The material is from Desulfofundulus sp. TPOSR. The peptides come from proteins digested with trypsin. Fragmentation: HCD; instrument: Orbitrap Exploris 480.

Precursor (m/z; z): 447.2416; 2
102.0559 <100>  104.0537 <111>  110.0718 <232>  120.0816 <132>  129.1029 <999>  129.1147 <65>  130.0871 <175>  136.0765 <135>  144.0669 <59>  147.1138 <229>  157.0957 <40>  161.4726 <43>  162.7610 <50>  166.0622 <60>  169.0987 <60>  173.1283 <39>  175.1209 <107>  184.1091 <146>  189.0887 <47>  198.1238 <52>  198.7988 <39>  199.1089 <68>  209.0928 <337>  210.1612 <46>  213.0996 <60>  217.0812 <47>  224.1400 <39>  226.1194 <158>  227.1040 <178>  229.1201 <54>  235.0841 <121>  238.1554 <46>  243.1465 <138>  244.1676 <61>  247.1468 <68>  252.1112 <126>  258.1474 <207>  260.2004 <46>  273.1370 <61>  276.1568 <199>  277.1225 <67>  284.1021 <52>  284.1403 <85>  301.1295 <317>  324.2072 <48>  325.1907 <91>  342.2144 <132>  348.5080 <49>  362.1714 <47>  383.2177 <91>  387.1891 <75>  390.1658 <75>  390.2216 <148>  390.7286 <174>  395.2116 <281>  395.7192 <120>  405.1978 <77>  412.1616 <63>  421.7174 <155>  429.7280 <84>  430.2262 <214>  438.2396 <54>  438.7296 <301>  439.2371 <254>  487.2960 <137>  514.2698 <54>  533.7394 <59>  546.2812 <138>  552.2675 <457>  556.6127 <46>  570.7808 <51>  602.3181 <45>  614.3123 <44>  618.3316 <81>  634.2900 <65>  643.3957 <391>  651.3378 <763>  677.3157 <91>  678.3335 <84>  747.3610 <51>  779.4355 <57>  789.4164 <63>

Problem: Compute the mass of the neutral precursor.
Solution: Neutral mass = 2 × (m/z − 1.00728) = 892.469 Da.

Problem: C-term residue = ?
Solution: Lysine [K].

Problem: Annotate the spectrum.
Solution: 102.0559 E immonium, 120.0816 F immonium, 129.1029 y1-H2O, 130.0871 y1-NH3, 147.1138 y1, 226.1194 b2-NH3, 243.1465 b2, 258.1474 y2-H2O, 276.1568 y2, 324.2072 b3-H2O, 325.1907 b3-NH3, 342.2144 b3, 387.1891 y3-H2O, 390.2216 y6++, 405.1978 y3, 438.2396 parent-H2O++, 438.7296 parent-NH3++, 552.2675 y4, 618.3316 b5, 651.3378 y5, 747.3610 b6, 779.4355 y6

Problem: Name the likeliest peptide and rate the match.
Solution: NKVFEEK (very high)

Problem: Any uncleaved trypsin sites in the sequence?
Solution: 1 left uncut: after K2.

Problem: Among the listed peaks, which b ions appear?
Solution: b2, b3, b5 and b6.